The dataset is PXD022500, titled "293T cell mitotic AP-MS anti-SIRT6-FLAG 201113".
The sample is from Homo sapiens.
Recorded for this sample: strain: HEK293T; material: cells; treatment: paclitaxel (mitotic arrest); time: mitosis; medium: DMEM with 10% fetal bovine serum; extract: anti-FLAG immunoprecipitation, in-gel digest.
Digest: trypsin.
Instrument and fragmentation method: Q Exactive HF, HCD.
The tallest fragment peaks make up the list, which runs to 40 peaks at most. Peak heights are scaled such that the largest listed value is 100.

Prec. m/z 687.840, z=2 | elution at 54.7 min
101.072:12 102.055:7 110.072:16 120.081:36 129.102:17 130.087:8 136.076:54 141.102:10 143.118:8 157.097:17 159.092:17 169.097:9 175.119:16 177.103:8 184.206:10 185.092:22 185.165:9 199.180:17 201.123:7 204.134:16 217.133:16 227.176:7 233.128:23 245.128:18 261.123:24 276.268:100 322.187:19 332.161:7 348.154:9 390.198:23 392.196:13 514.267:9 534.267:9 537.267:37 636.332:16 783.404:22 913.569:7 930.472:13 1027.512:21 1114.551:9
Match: YPSPFFVFGE(+57.02)K
P(correct): 65%
Competing matches: YPSPFFVFGEK(+57.02) - 5%
Annotated peaks (best match):
120.081 immonium F
129.102 y1-H2O
130.087 y1-NH3
136.076 immonium Y
157.097 PS-CO internal
185.092 PS internal
217.133 PF-CO internal
233.128 a2
245.128 PF internal
261.123 b2
332.161 SPF internal
348.154 b3
390.198 y3
392.196 PFF internal
514.267 y8^2
537.267 y4
636.332 y5
783.404 y6
930.472 y7
1114.551 y9